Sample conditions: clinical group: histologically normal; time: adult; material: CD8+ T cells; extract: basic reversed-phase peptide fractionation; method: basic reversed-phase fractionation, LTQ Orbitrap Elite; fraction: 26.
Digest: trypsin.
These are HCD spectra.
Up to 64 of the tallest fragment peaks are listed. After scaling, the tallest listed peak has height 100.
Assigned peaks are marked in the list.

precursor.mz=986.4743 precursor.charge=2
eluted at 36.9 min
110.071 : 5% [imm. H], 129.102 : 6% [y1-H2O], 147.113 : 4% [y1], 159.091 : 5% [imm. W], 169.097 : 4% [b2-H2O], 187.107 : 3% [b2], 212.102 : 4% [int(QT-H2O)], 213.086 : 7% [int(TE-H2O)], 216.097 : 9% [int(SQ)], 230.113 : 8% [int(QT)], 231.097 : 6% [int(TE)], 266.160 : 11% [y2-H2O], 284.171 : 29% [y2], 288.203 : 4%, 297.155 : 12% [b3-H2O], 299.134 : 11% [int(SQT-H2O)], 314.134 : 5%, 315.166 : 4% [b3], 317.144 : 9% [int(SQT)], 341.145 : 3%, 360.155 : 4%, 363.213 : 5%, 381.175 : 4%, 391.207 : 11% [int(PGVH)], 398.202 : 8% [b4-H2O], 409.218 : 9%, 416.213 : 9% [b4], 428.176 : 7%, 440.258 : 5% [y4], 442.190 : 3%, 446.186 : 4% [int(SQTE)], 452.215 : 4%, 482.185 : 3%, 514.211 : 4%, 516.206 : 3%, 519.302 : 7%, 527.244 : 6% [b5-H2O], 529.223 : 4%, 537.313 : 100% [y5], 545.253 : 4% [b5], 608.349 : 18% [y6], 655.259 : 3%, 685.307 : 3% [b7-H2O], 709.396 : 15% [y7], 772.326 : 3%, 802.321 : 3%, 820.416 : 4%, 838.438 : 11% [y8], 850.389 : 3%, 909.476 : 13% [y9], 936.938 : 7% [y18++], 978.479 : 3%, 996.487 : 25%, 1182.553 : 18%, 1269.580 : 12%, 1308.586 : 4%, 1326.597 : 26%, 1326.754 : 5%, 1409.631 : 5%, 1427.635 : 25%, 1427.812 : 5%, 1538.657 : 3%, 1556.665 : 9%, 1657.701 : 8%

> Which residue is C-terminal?
Lysine, symbol K.

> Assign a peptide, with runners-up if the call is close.
VSQTETGSWSAETAPGVHK
Certainty: almost certain, 99%